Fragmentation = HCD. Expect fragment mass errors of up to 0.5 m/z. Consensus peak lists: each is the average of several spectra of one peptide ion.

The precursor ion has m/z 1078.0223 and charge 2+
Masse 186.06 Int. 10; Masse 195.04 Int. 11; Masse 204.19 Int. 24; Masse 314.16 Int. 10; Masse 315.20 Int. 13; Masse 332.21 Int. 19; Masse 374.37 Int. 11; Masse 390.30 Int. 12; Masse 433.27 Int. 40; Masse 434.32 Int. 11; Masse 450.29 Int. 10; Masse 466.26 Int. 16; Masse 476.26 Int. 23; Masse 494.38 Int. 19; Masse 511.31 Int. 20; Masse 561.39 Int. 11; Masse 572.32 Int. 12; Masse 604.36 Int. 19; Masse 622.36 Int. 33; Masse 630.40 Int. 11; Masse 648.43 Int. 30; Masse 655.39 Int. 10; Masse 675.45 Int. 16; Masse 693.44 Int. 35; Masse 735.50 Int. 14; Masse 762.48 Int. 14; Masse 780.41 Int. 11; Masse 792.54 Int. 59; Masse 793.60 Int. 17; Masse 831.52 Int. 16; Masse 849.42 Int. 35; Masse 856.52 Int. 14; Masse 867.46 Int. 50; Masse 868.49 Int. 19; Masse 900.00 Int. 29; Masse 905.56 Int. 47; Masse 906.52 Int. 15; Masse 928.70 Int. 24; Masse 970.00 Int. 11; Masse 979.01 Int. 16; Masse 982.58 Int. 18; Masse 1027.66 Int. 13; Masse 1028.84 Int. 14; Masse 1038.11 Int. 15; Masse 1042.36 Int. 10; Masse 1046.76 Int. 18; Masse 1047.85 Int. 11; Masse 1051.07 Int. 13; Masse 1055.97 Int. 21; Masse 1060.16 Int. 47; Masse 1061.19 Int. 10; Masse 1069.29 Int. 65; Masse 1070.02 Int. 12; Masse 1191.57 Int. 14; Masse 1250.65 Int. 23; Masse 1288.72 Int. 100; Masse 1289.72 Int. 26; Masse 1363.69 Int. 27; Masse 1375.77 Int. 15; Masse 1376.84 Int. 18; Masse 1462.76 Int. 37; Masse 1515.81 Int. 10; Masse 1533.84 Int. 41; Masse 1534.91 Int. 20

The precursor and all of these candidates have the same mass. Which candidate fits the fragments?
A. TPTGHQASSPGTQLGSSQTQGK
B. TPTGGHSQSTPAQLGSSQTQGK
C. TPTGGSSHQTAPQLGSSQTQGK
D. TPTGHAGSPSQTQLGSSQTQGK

TPTGHQASSPGTQLGSSQTQGK (A). Ion types: b and y; matched: 26 for A, 15 for B, 14 for C and 20 for D.

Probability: 0.99
Annotation:
  204.19 y2
  332.21 y3
  433.27 y4
  561.39 y5
  648.43 y6
  735.50 y7
  792.54 y8
  905.56 y9
  1191.57 y12
  1288.72 y13
  1375.77 y14
  1462.76 y15
  1533.84 y16
  831.52 y17^2+
  900.00 y18^2+
  928.70 y19^2+
  979.01 y20^2+
  1027.66 y21^2+
  494.38 b5
  622.36 b6
  693.44 b7
  780.41 b8
  867.46 b9
  511.31 b11^2+
  1250.65 b13
  1363.69 b14
  314.16 y3-H2O
  315.20 y3-NH3
  630.40 y6-H2O
  1515.81 y16-H2O
  476.26 b5-H2O
  604.36 b6-H2O
  675.45 b7-H2O
  762.48 b8-H2O
  849.42 b9-H2O
  466.26 a5
  1069.29 prec-H2O^2+
  434.32 y4 isotope
  793.60 y8 isotope
  868.49 b9 isotope
  906.52 y9 isotope
  1289.72 y13 isotope
  1534.91 y16 isotope